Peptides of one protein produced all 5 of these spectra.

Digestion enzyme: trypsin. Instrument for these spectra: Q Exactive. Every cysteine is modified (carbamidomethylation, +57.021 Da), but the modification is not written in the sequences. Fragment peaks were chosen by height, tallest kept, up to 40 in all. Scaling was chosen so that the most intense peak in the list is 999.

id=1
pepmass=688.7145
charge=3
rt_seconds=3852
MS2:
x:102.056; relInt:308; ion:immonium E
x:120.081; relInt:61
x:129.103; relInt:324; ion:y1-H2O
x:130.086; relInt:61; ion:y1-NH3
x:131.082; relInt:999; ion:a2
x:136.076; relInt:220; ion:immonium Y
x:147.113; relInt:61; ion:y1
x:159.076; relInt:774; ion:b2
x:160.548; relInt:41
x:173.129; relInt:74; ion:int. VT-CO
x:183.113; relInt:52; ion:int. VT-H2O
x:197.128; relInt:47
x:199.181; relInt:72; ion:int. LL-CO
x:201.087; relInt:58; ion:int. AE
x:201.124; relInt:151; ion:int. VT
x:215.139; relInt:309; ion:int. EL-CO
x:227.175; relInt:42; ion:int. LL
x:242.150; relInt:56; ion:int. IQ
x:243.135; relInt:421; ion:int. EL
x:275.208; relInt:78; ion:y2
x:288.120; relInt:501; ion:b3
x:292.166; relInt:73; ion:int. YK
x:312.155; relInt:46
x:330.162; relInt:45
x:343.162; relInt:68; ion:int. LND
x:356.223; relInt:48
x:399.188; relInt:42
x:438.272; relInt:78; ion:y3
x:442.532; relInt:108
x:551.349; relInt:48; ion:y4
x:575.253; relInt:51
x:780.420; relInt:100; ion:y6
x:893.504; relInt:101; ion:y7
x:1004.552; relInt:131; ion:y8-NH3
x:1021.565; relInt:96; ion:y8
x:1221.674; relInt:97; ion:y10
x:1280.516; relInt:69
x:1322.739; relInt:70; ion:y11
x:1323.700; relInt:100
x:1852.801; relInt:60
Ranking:
- SAELLEVTSIQLNDLYKK 0.99

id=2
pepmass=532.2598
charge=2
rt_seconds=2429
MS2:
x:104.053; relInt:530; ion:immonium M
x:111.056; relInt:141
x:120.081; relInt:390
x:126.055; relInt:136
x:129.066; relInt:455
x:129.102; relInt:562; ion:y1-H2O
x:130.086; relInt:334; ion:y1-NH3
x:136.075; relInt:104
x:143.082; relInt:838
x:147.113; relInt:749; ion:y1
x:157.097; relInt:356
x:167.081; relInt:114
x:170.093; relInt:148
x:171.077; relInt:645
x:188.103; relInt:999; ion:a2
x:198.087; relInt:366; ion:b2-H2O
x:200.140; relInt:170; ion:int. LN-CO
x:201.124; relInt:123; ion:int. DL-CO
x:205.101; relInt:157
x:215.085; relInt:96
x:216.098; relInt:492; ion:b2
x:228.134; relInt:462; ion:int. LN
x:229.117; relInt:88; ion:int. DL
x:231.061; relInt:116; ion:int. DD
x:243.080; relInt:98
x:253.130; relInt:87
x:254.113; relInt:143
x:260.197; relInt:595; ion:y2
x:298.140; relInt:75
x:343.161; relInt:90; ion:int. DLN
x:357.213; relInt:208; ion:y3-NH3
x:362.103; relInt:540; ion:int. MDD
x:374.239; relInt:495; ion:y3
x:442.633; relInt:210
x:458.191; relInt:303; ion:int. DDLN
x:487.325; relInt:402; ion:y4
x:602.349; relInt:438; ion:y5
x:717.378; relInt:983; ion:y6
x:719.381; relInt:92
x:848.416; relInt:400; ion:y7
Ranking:
- NTMDDLNLK 0.99

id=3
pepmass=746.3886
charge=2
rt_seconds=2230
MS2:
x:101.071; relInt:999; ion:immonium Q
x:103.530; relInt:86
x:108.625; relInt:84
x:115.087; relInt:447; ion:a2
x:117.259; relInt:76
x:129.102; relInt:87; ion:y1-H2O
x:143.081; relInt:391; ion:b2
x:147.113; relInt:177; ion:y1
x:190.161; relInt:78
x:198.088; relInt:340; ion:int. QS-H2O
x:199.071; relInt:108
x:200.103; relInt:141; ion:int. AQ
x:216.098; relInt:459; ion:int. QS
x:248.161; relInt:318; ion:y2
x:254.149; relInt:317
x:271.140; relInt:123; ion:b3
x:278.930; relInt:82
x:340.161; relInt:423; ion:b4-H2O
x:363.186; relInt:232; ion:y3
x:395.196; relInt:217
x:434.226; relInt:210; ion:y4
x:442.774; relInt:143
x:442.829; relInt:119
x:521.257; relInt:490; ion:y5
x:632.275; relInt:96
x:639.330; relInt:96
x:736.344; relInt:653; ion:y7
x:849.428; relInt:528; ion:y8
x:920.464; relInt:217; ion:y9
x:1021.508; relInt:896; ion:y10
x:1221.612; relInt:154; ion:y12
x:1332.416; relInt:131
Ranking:
- AAQSLTALSQSADTK 0.99

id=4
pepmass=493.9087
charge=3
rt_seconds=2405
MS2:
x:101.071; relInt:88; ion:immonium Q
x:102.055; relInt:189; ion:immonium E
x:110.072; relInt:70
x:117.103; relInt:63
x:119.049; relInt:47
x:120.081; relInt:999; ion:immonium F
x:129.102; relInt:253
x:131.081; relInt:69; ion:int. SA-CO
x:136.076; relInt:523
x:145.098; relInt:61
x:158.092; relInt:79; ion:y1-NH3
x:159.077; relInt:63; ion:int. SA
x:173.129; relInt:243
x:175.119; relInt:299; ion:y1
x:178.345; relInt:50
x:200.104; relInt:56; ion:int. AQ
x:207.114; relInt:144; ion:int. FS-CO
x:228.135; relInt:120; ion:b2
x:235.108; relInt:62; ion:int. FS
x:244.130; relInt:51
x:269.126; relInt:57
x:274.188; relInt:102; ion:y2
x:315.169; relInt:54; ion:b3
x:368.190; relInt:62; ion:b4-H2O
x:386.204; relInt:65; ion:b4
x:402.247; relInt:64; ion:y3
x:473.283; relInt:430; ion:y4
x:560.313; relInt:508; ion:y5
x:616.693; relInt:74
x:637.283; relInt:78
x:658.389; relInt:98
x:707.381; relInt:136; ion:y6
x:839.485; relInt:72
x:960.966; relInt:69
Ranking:
- VQSAEEEFSAQVR 0.99

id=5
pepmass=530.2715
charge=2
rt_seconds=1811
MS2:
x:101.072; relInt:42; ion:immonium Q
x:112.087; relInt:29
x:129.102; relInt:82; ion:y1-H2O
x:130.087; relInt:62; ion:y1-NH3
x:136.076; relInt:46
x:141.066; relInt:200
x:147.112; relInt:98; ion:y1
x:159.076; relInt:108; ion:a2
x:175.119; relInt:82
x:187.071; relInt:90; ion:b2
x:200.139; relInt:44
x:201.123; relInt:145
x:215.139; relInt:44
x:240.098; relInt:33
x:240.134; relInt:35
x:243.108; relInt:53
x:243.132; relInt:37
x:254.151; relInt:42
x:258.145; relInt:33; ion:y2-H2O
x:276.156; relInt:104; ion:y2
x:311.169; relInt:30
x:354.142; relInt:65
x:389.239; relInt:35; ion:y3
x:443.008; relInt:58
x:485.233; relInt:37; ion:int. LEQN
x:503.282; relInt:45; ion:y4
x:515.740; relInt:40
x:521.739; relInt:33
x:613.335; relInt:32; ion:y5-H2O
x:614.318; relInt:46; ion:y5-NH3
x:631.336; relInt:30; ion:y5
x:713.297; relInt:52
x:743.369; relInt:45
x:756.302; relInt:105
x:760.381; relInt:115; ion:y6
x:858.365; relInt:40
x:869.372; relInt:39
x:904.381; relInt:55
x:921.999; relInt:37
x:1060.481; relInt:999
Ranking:
- ADLEQNIEK 0.99

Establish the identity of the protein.
Uncharacterized protein (HMPREF9195_00429, A0AA87NTM1, Treponema medium).

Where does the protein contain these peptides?
SAELLEVTSIQLNDLYKK (202-219), AAQSLTALSQSADTK (352-366), VQSAEEEFSAQVR (698-710), ADLEQNIEK (803-811), NTMDDLNLK (824-832).

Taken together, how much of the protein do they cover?
The coverage comes to 64 of 1081 residues, or 6%.